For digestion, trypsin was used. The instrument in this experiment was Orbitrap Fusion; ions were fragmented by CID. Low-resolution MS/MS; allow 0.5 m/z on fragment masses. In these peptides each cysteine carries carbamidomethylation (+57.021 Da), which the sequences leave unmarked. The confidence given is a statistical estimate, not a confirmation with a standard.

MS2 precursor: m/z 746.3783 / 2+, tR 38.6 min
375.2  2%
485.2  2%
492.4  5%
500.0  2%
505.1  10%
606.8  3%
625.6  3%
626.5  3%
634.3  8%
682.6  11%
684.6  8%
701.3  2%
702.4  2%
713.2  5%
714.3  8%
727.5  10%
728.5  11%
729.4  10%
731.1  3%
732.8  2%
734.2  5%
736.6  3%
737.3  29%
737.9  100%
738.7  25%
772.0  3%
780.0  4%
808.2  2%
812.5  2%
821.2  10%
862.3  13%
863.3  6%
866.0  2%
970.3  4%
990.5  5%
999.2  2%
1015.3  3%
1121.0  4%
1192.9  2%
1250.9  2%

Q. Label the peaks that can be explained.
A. b4-17 = 485.2, y4 = 505.1, y5 = 634.3, y11^2 = 682.6, precursor-18^2 = 737.3, y7 = 862.3, y7+i = 863.3, b8-17 = 970.3, y8 = 990.5

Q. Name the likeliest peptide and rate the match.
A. QLMEKDIEMAQR, 0.99

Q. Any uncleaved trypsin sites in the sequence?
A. Cleavage was missed after K5, for a total of 1.

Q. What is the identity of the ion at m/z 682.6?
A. m/z: 682.6 | Ion: y11^2 | Description: the last 11 residues (LMEKDIEMAQR), charge 2+

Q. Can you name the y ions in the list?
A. y4, y5, y7, y8 and y11.